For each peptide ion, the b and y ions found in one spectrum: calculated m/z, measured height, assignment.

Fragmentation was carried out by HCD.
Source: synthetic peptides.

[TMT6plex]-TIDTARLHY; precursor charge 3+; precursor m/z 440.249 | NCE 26
182.081 21 y1
319.140 4 y2
331.218 4 b1
380.709 28 y6^2
432.224 1 y3
438.222 1 y7^2
444.261 36 b6^2
494.764 1 y8^2
500.803 36 b7^2
559.329 42 b3
569.333 100 b8^2
588.325 3 y4
659.362 4 y5
660.377 4 b4
731.414 1 b5
760.410 4 y6
875.437 3 y7

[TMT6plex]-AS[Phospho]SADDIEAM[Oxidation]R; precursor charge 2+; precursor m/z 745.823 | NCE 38
175.119 100 y1
301.207 87 b1
393.191 24 y3
468.206 17 b2
522.234 3 y4
555.238 3 b3
626.275 7 b4
635.318 28 y5
741.302 16 b5
750.345 10 y6
856.329 38 b6
865.372 2 y7
936.409 2 y8
969.413 13 b7
1023.441 6 y9
1098.455 9 b8
1169.492 2 b9

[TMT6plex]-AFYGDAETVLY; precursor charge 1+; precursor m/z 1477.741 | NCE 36
301.207 52 b1
448.276 46 b2
611.339 21 b3
668.361 10 b4
783.387 100 b5
854.425 27 b6
983.467 49 b7
1084.515 27 b8
1183.583 8 b9
1296.667 2 b10

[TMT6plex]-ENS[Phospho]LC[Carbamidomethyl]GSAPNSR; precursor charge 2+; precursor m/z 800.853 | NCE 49
175.119 100 y1
262.151 25 y2
316.162 21 y6^2
359.213 94 b1
473.247 98 y4
544.284 19 y5
631.316 15 y6
688.337 17 y7
848.368 12 y8
961.452 14 y9

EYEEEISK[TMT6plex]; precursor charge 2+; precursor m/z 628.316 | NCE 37
293.113 12 b2
376.276 26 y1
422.156 8 b3
463.308 100 y2
551.198 3 b4
576.392 46 y3
680.241 1 b5
705.434 31 y4
834.477 21 y5
963.520 13 y6

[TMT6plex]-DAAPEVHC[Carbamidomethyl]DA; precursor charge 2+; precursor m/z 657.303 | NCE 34
345.197 14 b1
365.113 21 y3
416.234 12 b2
475.251 42 b7^2
487.271 48 b3
502.171 35 y4
555.266 18 b8^2
601.240 12 y5
612.779 25 b9^2
713.367 86 b5
812.435 100 b6
827.335 8 y7
949.494 8 b7

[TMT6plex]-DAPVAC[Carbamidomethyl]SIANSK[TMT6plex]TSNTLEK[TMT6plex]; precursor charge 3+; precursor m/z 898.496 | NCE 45
345.197 100 b1
376.276 26 y1
416.234 39 b2
505.318 8 y2
513.287 17 b3
612.355 21 b4
618.402 6 y3
683.393 10 b5
719.450 3 y4
833.493 2 y5
843.423 5 b6
920.525 2 y6
930.455 6 b7
1021.573 2 y7
1043.539 1 b8
1114.576 1 b9
1139.627 1 y17^2

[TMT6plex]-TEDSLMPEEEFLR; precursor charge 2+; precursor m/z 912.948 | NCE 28
175.119 23 y1
331.218 18 b1
435.271 25 y3
460.260 20 b2
564.314 22 y4
575.287 100 b3
662.319 10 b4
693.357 26 y5
775.404 31 b5
906.444 93 b6
919.452 51 y7
1050.492 22 y8
1132.539 20 b8
1163.577 6 y9
1250.609 80 y10
1261.582 14 b9
1365.635 14 y11
1390.625 18 b10
1494.678 7 y12
1650.777 7 b12

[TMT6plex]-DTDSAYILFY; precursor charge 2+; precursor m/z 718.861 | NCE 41
182.081 6 y1
329.150 6 y2
345.197 5 b1
446.245 2 b2
561.272 26 b3
648.304 27 b4
719.341 96 b5
882.404 100 b6
995.488 19 b7
1108.572 2 b8

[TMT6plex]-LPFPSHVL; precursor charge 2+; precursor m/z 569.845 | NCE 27
132.102 1 y1
231.170 4 y2
343.254 12 b1
368.229 5 y3
454.763 100 b6^2
455.261 37 y4
504.297 88 b7^2
552.314 7 y5
587.375 13 b3
771.460 23 b5
796.435 3 y7
908.519 6 b6

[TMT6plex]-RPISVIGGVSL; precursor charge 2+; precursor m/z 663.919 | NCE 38
132.102 14 y1
219.134 52 y2
318.202 2 y3
386.271 10 b1
391.758 13 b5^2
432.245 1 y5
448.300 17 b6^2
476.811 21 b7^2
483.324 2 b2
505.321 100 b8^2
554.856 42 b9^2
598.372 28 b10^2
683.440 3 b4
782.509 13 b5
895.593 8 b6
952.614 8 b7
1009.636 41 b8
1108.704 10 b9
1195.736 2 b10

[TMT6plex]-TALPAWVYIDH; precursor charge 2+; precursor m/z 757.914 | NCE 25
156.077 100 y1
271.104 100 y2
331.218 6 b1
384.188 37 y3
402.255 8 b2
515.339 51 b3
547.251 45 y4
646.320 14 y5
683.429 26 b5
832.399 4 y6
869.508 39 b6
968.577 63 b7
1000.489 13 y8
1113.573 3 y9
1131.640 41 b8
1244.724 48 b9
1359.751 63 b10

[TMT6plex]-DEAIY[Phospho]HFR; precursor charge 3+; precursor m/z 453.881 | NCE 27
175.119 12 y1
230.127 23 y3^2
322.187 32 y2
345.197 12 b1
351.642 36 y4^2
408.184 25 y5^2
443.702 15 y6^2
459.246 45 y3
474.240 46 b2
508.223 5 y7^2
519.728 12 b6^2
545.277 100 b3
593.263 3 b7^2
658.361 37 b4
702.276 65 y4
815.360 8 y5
901.391 9 b5

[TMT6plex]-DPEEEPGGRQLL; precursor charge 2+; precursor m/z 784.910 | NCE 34
132.102 2 y1
245.186 2 y2
345.197 100 b1
442.250 2 b2
571.292 7 b3
598.791 12 b9^2
662.820 4 b10^2
700.335 10 b4
719.362 4 b11^2
740.441 27 y7
829.378 18 b5
869.484 5 y8
983.452 1 b7
998.527 4 y9
1040.473 1 b8
1224.622 34 y11